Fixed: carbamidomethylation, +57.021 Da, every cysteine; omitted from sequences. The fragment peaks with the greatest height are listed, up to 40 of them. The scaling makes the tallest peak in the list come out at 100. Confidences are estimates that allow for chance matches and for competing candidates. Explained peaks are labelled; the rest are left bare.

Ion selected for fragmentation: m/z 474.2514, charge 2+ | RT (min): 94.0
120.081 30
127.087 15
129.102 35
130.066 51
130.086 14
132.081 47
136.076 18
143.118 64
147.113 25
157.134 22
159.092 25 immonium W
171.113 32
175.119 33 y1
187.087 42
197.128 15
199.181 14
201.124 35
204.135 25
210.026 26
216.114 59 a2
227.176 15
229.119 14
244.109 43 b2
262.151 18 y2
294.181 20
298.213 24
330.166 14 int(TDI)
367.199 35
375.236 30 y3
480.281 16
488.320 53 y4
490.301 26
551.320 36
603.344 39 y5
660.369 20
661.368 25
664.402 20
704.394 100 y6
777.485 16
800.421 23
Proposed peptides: {"GWTDIISR": 0.99}
Formula: C42H66N12O13
Mass error: +1.1 ppm
Matched intensity: 34%
Bond coverage: 6 of 7
Observed mass: 946.488 Da
Specificity: one end was not made by the enzyme
Order not shown by the fragments: G1-W2

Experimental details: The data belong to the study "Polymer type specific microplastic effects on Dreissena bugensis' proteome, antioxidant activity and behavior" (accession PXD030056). Sample species: Dreissena rostriformis bugensis. Conditions of this sample: material: digestive gland. Protein cleavage by trypsin. Data acquired on Q Exactive HF-X.